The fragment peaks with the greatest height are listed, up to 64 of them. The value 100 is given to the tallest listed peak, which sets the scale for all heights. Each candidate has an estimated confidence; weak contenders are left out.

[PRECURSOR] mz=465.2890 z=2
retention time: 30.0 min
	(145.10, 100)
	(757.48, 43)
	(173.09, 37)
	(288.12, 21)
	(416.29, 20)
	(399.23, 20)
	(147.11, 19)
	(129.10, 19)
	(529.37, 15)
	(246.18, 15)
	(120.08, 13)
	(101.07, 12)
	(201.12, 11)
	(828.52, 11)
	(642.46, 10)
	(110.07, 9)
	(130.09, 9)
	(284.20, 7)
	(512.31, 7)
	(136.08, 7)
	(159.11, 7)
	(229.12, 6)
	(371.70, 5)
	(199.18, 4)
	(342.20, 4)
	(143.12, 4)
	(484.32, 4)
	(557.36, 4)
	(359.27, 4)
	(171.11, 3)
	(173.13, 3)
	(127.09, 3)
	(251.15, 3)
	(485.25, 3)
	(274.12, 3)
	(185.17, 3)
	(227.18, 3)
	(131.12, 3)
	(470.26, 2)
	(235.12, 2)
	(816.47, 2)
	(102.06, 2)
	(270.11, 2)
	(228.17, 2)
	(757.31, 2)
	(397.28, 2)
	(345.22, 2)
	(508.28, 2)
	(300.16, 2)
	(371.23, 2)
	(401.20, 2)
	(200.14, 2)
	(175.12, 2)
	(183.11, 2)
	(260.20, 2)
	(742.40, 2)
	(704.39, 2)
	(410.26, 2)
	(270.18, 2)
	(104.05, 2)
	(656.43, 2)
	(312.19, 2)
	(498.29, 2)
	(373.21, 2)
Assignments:
| m/z | ion |
|---|---|
| 147.11 | y1 |
| 246.18 | y2 |
| 359.27 | y3 |
| 416.29 | y4 |
| 529.37 | y5 |
| 642.46 | y6 |
| 757.48 | y7 |
| 828.52 | y8 |
| 173.09 | b2 |
| 288.12 | b3 |
| 401.20 | b4 |
| 129.10 | y1-H2O |
| 130.09 | y1-NH3 |
| 228.17 | y2-H2O |
| 270.11 | b3-H2O |
| 145.10 | a2 |
| 373.21 | a4 |
| 143.12 | int. IG-CO |
| 171.11 | int. IG |
| 199.18 | int. LI-CO |
| 201.12 | int. DL-CO |
| 227.18 | int. LI |
| 229.12 | int. DL |
| 270.18 | int. GIV |
| 284.20 | int. LIG |
| 300.16 | int. ADL |
| 342.20 | int. DLI |
| 397.28 | int. LIGI |
| 399.23 | int. DLIG |
Top hit: TADLIGIVK
Estimated probability: 0.99
Mods: none
Calculated mass: 928.5593 Da
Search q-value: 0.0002
Peptide ends: one end was not made by the enzyme
Order not shown by the fragments: none

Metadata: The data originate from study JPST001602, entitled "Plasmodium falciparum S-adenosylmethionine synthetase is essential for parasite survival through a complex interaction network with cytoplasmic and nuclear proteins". Recorded for this sample: organism: Plasmodium falciparum; strain: NF54; extract: streptavidin pull-down of biotinylated proteins; method: nanoLC-MS/MS Orbitrap Exploris 480 DDA positive mode. The protease here was trypsin. MS/MS fragmentation: HCD.